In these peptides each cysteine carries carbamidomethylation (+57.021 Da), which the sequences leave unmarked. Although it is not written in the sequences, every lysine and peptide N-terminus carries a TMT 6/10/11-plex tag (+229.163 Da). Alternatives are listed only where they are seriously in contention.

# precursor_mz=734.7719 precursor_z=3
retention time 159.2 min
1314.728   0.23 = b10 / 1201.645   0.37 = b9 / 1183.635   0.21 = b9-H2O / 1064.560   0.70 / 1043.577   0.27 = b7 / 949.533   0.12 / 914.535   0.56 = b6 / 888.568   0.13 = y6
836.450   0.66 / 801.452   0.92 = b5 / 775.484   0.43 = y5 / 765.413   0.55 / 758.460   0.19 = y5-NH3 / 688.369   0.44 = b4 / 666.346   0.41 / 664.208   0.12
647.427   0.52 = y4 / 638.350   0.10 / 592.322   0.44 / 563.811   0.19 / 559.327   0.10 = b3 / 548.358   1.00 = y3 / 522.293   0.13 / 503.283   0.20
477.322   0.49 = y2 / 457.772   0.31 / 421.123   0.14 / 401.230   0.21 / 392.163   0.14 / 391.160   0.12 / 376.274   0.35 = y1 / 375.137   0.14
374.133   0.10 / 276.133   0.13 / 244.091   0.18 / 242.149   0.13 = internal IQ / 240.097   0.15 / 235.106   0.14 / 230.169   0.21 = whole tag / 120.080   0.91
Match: TVEELLETGLIQVATK - 99%
Modifications: only the fixed ones
Theoretical neutral mass: 2201.2924 Da
Precursor mass error: +0.6 ppm
Share of listed intensity explained: 51%
Bond coverage: 12 of 15
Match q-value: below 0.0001
From protein: Ribosome receptor lysine/proline rich domain-containing protein (KTN1, A0ABI7YP03)
Position in protein: 723-738
Precursor neutral mass: 2201.294 Da
Residues the ladder does not order: T1-E3, T8-G9

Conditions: The sample derives from Felis catus. Sample details: material: kidney cortex. Digestion of the proteins employed trypsin. Spectra were acquired on Orbitrap Fusion Lumos.